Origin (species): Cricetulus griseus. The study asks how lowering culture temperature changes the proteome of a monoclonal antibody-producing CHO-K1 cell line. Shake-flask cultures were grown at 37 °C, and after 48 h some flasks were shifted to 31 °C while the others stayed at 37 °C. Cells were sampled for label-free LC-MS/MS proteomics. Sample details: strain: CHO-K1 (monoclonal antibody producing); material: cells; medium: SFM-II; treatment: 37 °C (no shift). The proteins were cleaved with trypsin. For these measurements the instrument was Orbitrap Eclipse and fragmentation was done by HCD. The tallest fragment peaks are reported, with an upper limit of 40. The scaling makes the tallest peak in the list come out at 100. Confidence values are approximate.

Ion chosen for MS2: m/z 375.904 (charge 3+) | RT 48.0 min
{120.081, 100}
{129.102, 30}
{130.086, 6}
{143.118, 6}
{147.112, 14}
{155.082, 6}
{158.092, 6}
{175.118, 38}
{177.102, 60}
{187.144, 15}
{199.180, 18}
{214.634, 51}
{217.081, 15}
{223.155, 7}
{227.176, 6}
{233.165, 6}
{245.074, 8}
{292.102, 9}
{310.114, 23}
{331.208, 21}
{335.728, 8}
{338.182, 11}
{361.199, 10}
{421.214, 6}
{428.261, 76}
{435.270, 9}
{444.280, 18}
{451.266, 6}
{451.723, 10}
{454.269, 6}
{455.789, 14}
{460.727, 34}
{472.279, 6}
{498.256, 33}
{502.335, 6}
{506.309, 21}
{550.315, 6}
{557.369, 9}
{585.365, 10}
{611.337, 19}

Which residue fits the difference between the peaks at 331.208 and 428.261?
A residue mass of 97.053, that of proline (P), matches the observed gap of 97.053.

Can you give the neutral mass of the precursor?
The neutral mass is 1124.690 Da, from (m/z − 1.00728) × 3.

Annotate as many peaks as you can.
158.09 y1-17
175.12 y1
199.18 a2
214.63 y4(2+)
227.18 b2
331.21 y3
428.26 y4
472.28 IKET internal
557.37 a5
585.37 b5

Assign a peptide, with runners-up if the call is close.
IIKETLPGVR [almost certain, 99%]

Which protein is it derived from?
Methionine synthase (Mtr, G3HWD4), residues 551 to 560 (other genes whose proteins hold it: 1).

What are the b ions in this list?
b2 and b5.